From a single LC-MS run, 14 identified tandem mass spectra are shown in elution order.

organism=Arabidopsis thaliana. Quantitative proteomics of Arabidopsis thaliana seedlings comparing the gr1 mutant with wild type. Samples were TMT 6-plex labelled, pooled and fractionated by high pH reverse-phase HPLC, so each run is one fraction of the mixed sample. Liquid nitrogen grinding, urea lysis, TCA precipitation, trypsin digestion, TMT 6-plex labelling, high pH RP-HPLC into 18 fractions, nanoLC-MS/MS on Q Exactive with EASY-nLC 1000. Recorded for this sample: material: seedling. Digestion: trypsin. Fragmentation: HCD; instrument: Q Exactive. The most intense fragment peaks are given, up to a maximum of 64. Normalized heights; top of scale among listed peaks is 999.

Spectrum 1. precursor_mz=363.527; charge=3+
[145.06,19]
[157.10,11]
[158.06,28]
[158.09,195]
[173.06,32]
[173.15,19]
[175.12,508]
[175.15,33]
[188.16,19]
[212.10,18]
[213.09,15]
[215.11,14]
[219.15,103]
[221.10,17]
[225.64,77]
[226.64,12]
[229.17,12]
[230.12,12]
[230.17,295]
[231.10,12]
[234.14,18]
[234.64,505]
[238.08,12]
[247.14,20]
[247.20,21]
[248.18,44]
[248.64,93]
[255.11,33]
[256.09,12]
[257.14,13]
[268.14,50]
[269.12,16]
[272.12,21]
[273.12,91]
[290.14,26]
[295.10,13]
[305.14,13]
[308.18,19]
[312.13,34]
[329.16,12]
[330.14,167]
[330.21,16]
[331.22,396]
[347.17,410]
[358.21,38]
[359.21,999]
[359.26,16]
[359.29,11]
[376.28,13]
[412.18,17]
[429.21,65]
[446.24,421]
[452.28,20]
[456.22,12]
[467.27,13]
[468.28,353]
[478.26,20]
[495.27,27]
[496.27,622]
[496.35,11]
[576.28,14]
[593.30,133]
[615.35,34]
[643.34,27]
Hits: {"(+229.16)-EHFVGDR": 0.99}
Theoretical neutral mass: 1087.5613 Da
Share of listed intensity explained: 80%
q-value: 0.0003
Fragment matches: 359.21 b1 | 496.27 b2 | 175.12 y1 | 446.24 y4 | 347.17 y3 | 331.22 a1 | 468.28 a2 | 230.17 whole tag | 158.09 y1-NH3 | 330.14 y3-NH3 | 593.30 y5 | 219.15 internal-FV-CO | 248.64 b2++ | 273.12 y2-NH3 | 429.21 y4-NH3 | 615.35 a3 | 173.06 internal-GD | 643.34 b3 | 290.14 y2 | 272.12 internal-VGD | 247.14 internal-FV | 478.26 b2-H2O | 145.06 internal-GD-CO | 576.28 y5-NH3 | 329.16 y3-H2O | 157.10 internal-VG

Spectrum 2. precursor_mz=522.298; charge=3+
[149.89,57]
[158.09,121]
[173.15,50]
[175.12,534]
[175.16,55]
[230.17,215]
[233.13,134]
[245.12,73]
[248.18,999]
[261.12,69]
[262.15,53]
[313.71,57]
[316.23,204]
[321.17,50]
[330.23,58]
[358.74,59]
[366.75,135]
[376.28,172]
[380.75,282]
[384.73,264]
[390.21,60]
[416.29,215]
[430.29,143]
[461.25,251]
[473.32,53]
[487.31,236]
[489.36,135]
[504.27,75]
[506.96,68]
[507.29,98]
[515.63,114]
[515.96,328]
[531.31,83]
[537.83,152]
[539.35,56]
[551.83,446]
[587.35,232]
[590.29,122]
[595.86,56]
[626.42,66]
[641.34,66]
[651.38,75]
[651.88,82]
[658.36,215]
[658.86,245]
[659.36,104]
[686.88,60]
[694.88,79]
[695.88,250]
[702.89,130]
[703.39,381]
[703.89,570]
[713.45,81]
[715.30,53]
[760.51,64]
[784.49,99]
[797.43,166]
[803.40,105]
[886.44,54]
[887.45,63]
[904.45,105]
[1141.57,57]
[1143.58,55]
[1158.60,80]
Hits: {"(+229.16)-GIRPDGVHTLDR": 0.90}
Theoretical neutral mass: 1563.8684 Da
Share of listed intensity explained: 20%
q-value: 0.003
Fragment matches: 175.12 y1 | 384.73 b5++ | 695.88 b11++ | 230.17 whole tag | 797.43 y7 | 158.09 y1-NH3 | 531.31 b8++ | 504.27 y4 | 641.34 y5 | 686.88 b11-H2O++ | 539.35 b3-NH3 | 321.17 y5++

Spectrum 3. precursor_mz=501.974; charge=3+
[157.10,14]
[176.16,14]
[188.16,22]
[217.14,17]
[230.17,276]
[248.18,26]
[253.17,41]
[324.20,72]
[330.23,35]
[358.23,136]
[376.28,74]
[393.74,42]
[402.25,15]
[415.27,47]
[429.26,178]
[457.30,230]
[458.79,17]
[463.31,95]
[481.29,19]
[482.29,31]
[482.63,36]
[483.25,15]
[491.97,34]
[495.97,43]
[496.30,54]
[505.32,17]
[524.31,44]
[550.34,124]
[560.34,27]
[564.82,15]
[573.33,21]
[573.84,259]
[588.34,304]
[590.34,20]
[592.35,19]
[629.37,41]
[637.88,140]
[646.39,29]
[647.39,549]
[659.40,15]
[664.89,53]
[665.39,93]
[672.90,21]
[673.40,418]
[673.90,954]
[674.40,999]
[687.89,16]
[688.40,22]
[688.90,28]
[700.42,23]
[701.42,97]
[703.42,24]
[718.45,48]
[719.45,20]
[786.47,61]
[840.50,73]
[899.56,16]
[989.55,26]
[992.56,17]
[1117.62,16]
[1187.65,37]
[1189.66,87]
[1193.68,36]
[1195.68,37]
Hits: {"(+229.16)-QVMIRPSSK(+229.16)": 0.99}
Theoretical neutral mass: 1502.9009 Da
Share of listed intensity explained: 39%
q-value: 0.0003
Fragment matches: 647.39 y4 | 588.34 b3 | 230.17 whole tag | 457.30 b2 | 429.26 b5++ | 358.23 b1 | 550.34 y3 | 701.42 b4 | 463.31 y2 | 376.28 y1 | 840.50 b5-NH3 | 324.20 y4++ | 786.47 y5-NH3 | 496.30 parent-H2O+++ isotope | 524.31 y7++ | 495.97 parent-H2O+++ | 393.74 y5-NH3++ | 330.23 a1 | 458.79 y6++ | 564.82 b8++ | 402.25 y5++

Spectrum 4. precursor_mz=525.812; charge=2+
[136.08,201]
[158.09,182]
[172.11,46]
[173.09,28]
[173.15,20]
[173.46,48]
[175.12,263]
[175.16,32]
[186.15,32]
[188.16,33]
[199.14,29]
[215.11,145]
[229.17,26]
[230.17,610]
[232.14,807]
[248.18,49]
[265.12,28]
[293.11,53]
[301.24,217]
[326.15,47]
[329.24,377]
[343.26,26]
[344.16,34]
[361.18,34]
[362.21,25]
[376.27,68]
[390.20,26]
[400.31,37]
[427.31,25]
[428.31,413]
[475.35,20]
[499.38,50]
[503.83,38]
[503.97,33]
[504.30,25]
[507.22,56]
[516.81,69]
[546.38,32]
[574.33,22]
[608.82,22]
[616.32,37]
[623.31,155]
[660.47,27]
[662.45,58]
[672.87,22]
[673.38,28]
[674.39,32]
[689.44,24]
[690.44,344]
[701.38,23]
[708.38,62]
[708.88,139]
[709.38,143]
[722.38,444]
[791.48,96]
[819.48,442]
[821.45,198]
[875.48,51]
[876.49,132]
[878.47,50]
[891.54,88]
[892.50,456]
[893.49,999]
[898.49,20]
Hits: {"(+229.16)-VVVYEGR": 0.90}
Theoretical neutral mass: 1049.6072 Da
Share of listed intensity explained: 61%
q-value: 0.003
Fragment matches: 232.14 y2 | 230.17 whole tag | 722.38 y6 | 819.48 b5 | 428.31 b2 | 329.24 b1 | 690.44 b4 | 175.12 y1 | 301.24 a1 | 136.08 imm(Y) | 158.09 y1-NH3 | 623.31 y5 | 215.11 y2-NH3 | 791.48 a5 | 516.81 parent-H2O++ | 507.22 y4-NH3 | 293.11 internal-YE | 499.38 a3 | 400.31 a2 | 344.16 y3-NH3 | 361.18 y3 | 199.14 internal-VV | 265.12 internal-YE-CO | 362.21 internal-VVY

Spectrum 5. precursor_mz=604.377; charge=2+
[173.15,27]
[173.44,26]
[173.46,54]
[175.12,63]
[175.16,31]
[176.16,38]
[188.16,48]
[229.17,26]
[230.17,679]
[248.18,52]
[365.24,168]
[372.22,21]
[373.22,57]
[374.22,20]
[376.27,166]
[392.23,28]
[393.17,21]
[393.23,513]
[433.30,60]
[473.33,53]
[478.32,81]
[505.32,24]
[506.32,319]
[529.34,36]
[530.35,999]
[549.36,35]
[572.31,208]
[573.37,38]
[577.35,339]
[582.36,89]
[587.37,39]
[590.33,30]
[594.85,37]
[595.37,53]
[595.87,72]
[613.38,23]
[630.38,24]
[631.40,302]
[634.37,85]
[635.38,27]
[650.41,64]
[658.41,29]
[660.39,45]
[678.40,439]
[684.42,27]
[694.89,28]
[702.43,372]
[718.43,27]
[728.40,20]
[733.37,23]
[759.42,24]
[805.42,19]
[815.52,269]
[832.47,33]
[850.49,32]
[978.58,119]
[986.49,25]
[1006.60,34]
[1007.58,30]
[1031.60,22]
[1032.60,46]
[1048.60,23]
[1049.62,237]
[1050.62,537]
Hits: {"(+229.16)-YIATPGK(+229.16)": 0.99}
Theoretical neutral mass: 1206.7378 Da
Share of listed intensity explained: 67%
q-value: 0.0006
Fragment matches: 530.35 y3 | 230.17 whole tag | 393.23 b1 | 678.40 b4 | 702.43 y5 | 577.35 b3 | 506.32 b2 | 631.40 y4 | 815.52 y6 | 365.24 a1 | 376.27 y1 | 478.32 a2 | 595.87 parent-H2O++ isotope | 650.41 a4 | 433.30 y2 | 595.37 parent-H2O++ | 660.39 b4-H2O | 549.36 a3 | 832.47 b6 | 684.42 y5-H2O | 613.38 y4-H2O

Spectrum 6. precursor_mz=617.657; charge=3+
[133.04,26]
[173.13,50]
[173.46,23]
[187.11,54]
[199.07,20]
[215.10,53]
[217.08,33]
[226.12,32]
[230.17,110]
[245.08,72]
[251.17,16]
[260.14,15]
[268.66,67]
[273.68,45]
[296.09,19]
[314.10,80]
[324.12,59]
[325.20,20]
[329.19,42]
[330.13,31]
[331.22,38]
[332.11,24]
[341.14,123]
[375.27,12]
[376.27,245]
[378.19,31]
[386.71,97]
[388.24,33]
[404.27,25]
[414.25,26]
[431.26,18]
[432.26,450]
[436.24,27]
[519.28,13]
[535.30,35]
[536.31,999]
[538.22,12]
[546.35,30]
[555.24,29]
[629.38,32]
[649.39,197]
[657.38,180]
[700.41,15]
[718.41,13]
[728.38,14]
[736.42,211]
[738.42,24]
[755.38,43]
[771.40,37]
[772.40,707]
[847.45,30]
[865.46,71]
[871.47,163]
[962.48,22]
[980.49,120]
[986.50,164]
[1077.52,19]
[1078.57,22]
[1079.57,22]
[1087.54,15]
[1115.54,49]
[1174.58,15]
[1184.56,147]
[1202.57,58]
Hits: {"(+229.16)-TTPQDVDESIC(+57.02)K(+229.16)": 0.99}
Theoretical neutral mass: 1849.9497 Da
Share of listed intensity explained: 87%
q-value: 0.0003
Fragment matches: 536.31 y2 | 772.40 b5 | 432.26 b2 | 376.27 y1 | 736.42 y4 | 649.39 y3 | 657.38 b4 | 986.50 b7 | 871.47 b6 | 1184.56 b9-H2O | 341.14 internal-PQD | 980.49 y6 | 230.17 whole tag | 314.10 internal-DES-H2O | 245.08 internal-DE | 865.46 y5 | 268.66 y2++ | 1202.57 b9 | 187.11 internal-DV-CO | 215.10 internal-DV | 1115.54 b8 | 755.38 b5-NH3 | 331.22 b1 | 217.08 internal-ES | 226.12 internal-PQ | 629.38 a4 | 330.13 internal-DVD | 847.45 y5-H2O | 555.24 internal-PQDVD | 133.04 imm(C(cam)) | 414.25 b2-H2O | 404.27 a2 | 332.11 internal-DES | 962.48 y6-H2O | 199.07 internal-ES-H2O | 325.20 y3++ | 260.14 y2-NH3++ | 1174.58 a9 | 1087.54 a8 | 519.28 y2-NH3 | 718.41 y4-H2O

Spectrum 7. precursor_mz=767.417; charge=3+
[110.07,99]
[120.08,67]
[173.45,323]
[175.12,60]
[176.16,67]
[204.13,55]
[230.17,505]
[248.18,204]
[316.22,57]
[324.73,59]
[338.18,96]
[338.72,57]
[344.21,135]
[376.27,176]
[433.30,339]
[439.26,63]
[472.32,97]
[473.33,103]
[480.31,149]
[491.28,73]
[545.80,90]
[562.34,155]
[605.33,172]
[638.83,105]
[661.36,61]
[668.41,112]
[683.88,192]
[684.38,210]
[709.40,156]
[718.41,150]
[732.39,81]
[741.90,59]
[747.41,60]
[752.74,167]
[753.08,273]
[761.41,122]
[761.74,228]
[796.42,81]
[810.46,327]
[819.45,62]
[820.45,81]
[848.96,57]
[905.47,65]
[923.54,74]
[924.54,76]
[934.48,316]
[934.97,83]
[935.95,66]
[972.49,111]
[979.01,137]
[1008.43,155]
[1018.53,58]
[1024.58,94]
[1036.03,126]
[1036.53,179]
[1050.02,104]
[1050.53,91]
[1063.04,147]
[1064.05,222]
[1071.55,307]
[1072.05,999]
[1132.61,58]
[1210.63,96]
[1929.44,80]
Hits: {"(+229.16)-NFNITDRGETITFEGK(+229.16)": 0.99}
Theoretical neutral mass: 2299.2214 Da
Share of listed intensity explained: 46%
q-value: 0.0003
Fragment matches: 230.17 whole tag | 433.30 y2 | 810.46 y5 | 934.48 b6 | 761.74 parent-NH3+++ | 684.38 y10++ isotope | 683.88 y10++ | 376.27 y1 | 605.33 b3 | 709.40 y4 | 562.34 y3 | 718.41 b4 | 979.01 y15++ | 344.21 b1 | 761.41 parent-H2O+++ | 638.83 b9++ | 1210.63 y9 | 1024.58 y7 | 545.80 b7++ | 732.39 y11-H2O++ | 796.42 b12++ | 924.54 y6 isotope | 923.54 y6 | 491.28 b2 | 120.08 imm(F) | 905.47 y14++ | 819.45 b5 | 316.22 a1

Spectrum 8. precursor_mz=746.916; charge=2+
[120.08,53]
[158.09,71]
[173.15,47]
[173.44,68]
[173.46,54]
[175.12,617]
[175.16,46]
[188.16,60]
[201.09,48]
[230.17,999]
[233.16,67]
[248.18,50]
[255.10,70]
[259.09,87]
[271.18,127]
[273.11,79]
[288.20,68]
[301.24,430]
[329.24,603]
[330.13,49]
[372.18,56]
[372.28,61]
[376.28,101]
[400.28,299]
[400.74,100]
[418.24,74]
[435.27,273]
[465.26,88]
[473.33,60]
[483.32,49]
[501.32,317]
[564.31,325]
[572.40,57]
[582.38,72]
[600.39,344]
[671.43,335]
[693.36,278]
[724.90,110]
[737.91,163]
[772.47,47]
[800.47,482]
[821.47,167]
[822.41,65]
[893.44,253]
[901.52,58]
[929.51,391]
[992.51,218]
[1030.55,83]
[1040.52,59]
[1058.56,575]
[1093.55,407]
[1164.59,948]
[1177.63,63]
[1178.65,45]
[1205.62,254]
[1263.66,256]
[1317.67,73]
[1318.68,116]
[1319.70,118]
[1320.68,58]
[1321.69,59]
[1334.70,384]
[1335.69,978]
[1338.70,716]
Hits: {"(+229.16)-VATVAEEEFIR": 0.99}
Theoretical neutral mass: 1491.8136 Da
Share of listed intensity explained: 70%
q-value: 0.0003
Fragment matches: 230.17 whole tag | 1164.59 y10 | 175.12 y1 | 329.24 b1 | 1058.56 b8 | 800.47 b6 | 301.24 a1 | 1093.55 y9 | 929.51 b7 | 600.39 b4 | 671.43 b5 | 564.31 y4 | 501.32 b3 | 400.28 b2 | 693.36 y5 | 435.27 y3 | 1205.62 b9 | 893.44 y7 | 992.51 y8 | 737.91 parent-H2O++ | 271.18 y2-NH3 | 259.09 internal-EE | 418.24 y3-NH3 | 582.38 b4-H2O | 158.09 y1-NH3 | 288.20 y2 | 1177.63 a9 | 372.28 a2 | 473.33 a3 | 901.52 a7 | 572.40 a4 | 120.08 imm(F) | 483.32 b3-H2O | 330.13 internal-AEE | 201.09 internal-AE | 772.47 a6

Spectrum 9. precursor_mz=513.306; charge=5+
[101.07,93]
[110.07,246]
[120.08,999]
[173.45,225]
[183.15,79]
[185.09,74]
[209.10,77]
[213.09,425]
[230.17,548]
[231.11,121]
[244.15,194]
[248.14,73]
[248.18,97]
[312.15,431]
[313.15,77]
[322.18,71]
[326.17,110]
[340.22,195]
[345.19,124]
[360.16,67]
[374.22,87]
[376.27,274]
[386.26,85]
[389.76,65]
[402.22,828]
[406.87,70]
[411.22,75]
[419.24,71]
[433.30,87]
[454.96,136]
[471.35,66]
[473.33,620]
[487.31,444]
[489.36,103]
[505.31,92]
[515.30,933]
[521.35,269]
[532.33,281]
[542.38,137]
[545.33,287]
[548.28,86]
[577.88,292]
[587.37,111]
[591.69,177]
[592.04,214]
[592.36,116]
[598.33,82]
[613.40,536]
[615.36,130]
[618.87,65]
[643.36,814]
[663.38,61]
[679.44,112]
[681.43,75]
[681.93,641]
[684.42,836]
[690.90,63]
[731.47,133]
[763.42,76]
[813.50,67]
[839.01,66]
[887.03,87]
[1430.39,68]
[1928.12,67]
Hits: {"(+229.16)-DGIQFPDVVHALK(+229.16)PNPK(+229.16)": 0.99}
Theoretical neutral mass: 2561.4938 Da
Share of listed intensity explained: 75%
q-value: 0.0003
Fragment matches: 120.08 imm(F) | 515.30 b3 | 684.42 y4 | 402.22 b2 | 643.36 b4 | 681.93 y8++ | 473.33 y2 | 230.17 whole tag | 613.40 y7++ | 487.31 a3 | 312.15 internal-PDV | 213.09 internal-PD | 577.88 y6++ | 376.27 y1 | 521.35 y5++ | 110.07 imm(H) | 591.69 y12+++ | 542.38 internal-ALK(+229.16) | 454.96 y8+++ | 731.47 y9++ | 345.19 b1 | 679.44 internal-HALK(+229.16) | 587.37 y3 | 101.07 imm(Q) | 374.22 a2 | 887.03 y12++ | 548.28 internal-PDVVH | 209.10 internal-HA | 411.22 internal-PDVV | 185.09 internal-PD-CO | 360.16 internal-FPD | 471.35 internal-LK(+229.16)

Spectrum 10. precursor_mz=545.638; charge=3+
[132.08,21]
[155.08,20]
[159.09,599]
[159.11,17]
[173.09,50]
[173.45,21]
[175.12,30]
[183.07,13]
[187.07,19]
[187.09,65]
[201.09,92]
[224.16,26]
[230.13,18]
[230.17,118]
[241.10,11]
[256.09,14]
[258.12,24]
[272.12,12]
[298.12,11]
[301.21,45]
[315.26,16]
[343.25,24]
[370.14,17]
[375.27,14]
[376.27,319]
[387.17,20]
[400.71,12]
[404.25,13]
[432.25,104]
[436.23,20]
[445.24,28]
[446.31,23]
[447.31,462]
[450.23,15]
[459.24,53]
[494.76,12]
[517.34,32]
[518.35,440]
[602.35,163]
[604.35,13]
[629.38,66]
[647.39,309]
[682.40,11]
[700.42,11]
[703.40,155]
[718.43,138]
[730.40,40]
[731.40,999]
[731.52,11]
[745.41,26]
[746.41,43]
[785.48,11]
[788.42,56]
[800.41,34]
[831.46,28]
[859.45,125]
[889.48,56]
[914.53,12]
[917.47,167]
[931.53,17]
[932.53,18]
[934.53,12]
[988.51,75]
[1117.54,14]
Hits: {"(+229.16)-AMLGEWAEAAK(+229.16)": 0.99}
Theoretical neutral mass: 1633.8904 Da
Share of listed intensity explained: 82%
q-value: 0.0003
Fragment matches: 731.40 b5 | 159.09 imm(W) | 447.31 y2 | 518.35 y3 | 376.27 y1 | 647.39 y4 | 917.47 b6 | 602.35 b4 | 703.40 a5 | 718.43 y5 | 230.17 whole tag | 432.25 b2 | 201.09 internal-AE | 988.51 b7 | 629.38 y4-H2O | 889.48 a6 | 173.09 internal-AE-CO | 301.21 b1 | 224.16 y2++ | 258.12 internal-WA | 387.17 internal-EWA | 187.07 internal-GE | 183.07 internal-AE-H2O | 404.25 a2 | 272.12 internal-AEA | 700.42 y5-H2O

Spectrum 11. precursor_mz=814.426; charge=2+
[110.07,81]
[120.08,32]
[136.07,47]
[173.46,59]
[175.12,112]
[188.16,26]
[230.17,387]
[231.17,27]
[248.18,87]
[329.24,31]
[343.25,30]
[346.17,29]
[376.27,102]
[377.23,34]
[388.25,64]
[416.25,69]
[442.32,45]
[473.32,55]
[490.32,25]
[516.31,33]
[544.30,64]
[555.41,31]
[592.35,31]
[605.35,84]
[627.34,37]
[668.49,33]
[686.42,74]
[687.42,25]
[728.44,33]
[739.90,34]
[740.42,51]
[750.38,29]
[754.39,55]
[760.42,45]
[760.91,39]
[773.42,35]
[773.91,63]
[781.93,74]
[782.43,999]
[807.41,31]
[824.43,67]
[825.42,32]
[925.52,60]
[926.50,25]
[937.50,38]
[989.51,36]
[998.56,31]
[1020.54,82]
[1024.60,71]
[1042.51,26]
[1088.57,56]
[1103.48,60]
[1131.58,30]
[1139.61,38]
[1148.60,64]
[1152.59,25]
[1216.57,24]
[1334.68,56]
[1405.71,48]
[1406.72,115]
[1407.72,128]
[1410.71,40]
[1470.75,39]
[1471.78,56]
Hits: {"(+229.16)-WQM(+15.99)IGQYITSR": 0.90}
Theoretical neutral mass: 1626.8391 Da
Share of listed intensity explained: 51%
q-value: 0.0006
Fragment matches: 782.43 parent-CH4SO++ | 230.17 whole tag | 175.12 y1 | 1020.54 y9-CH4SO | 416.25 b1 | 824.43 y7 | 1148.60 y10-CH4SO | 544.30 b2 | 388.25 a1 | 1088.57 b7-CH4SO | 136.07 imm(Y) | 937.50 y8 | 627.34 b3-CH4SO | 989.51 b6 | 516.31 a2 | 807.41 y7-NH3 | 750.38 y6-NH3 | 346.17 y3-NH3 | 1152.59 b7

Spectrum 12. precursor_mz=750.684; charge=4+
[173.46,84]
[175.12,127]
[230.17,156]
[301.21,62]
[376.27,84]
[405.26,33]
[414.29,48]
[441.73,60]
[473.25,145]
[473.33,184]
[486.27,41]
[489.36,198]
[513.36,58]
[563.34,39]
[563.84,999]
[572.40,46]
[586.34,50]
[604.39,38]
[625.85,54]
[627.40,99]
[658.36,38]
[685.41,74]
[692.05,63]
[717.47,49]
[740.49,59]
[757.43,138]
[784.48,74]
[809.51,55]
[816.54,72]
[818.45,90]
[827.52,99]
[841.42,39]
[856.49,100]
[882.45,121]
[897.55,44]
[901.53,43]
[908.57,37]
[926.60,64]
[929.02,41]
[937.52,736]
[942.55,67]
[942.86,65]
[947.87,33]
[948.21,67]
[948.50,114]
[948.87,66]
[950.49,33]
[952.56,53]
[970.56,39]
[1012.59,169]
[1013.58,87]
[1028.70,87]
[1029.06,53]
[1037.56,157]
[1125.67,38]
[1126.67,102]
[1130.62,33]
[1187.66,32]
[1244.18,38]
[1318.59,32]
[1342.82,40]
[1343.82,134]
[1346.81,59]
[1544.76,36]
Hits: {"(+229.16)-ALVNLSVPFSFRPTDPSVK(+229.16)PVDR": 0.90}
Theoretical neutral mass: 2998.7010 Da
Share of listed intensity explained: 54%
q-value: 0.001
Fragment matches: 563.84 y8++ | 937.52 b15++ | 1012.59 y7-NH3 | 1037.56 y16++ | 230.17 whole tag | 175.12 y1 | 1126.67 y8 | 827.52 b6 | 627.40 b4 | 942.55 b22+++ | 926.60 b7 | 692.05 y16+++ | 301.21 b1 | 740.49 b5 | 513.36 b3 | 809.51 b6-H2O | 1029.06 y16-NH3++ | 414.29 b2 | 486.27 y4 | 929.02 b15-NH3++ | 1244.18 y20++ | 908.57 b7-H2O | 1130.62 y18++
Looks chimeric with: (+229.16)-AGDLVVIDLK(+229.16), charge 2, m/z 750.97; its peaks: 376.27 y1 | 473.25 b3 | 489.36 y2 | 586.34 b4 | 604.39 y3 | 685.41 b5 | 717.47 y4 | 784.48 b6 | 816.54 y5 | 1028.70 y7 | 1125.67 b9

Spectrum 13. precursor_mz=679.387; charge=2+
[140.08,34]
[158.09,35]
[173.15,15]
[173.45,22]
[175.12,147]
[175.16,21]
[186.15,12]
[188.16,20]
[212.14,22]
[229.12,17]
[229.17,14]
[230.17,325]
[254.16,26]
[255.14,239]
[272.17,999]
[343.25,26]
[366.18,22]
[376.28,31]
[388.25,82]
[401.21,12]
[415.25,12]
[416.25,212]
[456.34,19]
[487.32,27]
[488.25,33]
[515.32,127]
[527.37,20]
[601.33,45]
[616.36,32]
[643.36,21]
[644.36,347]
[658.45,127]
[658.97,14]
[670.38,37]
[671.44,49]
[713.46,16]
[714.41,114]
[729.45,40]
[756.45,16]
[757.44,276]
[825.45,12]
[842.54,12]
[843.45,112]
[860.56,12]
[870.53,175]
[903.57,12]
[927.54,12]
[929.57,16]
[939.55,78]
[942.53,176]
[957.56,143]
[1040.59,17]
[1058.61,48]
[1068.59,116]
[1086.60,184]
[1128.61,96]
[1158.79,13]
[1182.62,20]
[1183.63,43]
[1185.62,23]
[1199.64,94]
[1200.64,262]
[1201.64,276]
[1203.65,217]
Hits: {"(+229.16)-WVEILSEPR": 0.99}
Theoretical neutral mass: 1356.7604 Da
Share of listed intensity explained: 72%
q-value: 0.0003
Fragment matches: 272.17 y2 | 644.36 b3 | 230.17 whole tag | 757.44 b4 | 255.14 y2-NH3 | 416.25 b1 | 1086.60 b7 | 942.53 y8 | 870.53 b5 | 175.12 y1 | 957.56 b6 | 515.32 b2 | 1068.59 b7-H2O | 714.41 y6 | 843.45 y7 | 388.25 a1 | 939.55 b6-H2O | 1058.61 a7 | 601.33 y5 | 729.45 a4 | 670.38 parent-H2O++ | 158.09 y1-NH3 | 488.25 y4 | 616.36 a3 | 487.32 a2 | 254.16 y2-H2O | 229.12 internal-VE | 929.57 a6 | 825.45 y7-H2O | 401.21 y3 | 842.54 a5

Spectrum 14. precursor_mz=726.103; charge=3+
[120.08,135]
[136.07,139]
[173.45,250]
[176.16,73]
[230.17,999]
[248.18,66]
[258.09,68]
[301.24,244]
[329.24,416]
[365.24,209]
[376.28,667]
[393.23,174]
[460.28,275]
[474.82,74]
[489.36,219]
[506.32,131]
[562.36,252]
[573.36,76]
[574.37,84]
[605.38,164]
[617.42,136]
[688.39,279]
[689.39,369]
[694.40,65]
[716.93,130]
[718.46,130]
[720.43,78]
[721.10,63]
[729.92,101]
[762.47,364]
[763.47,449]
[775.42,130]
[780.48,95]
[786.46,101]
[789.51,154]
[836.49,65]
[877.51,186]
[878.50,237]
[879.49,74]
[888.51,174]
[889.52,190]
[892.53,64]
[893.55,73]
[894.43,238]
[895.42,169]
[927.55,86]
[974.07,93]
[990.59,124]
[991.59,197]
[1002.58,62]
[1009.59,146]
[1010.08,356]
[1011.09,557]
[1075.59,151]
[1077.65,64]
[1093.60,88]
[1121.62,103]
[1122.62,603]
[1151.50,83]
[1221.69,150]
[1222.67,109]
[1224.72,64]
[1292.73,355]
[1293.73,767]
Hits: {"(+229.16)-YLVLAYFENTK(+229.16)K(+229.16)": 0.99}
Theoretical neutral mass: 2175.2912 Da
Share of listed intensity explained: 27%
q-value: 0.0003
Fragment matches: 230.17 whole tag | 376.28 y1 | 365.24 a1 | 393.23 b1 | 605.38 b3 | 789.51 b5 | 136.07 imm(Y) | 120.08 imm(F) | 506.32 b2 | 718.46 b4 | 729.92 y8++ | 786.46 y9++ | 720.43 parent-NH3+++ | 474.82 y4++ | 694.40 y7++ | 1077.65 y5 | 1224.72 y6 | 892.53 y11++
Looks chimeric with: (+229.16)-VMIDSLWK(+229.16), charge 2, m/z 725.43; its peaks: 460.28 b2 | 573.36 b3 | 688.39 b4 | 775.42 b5 | 888.51 b6 | 1121.62 y7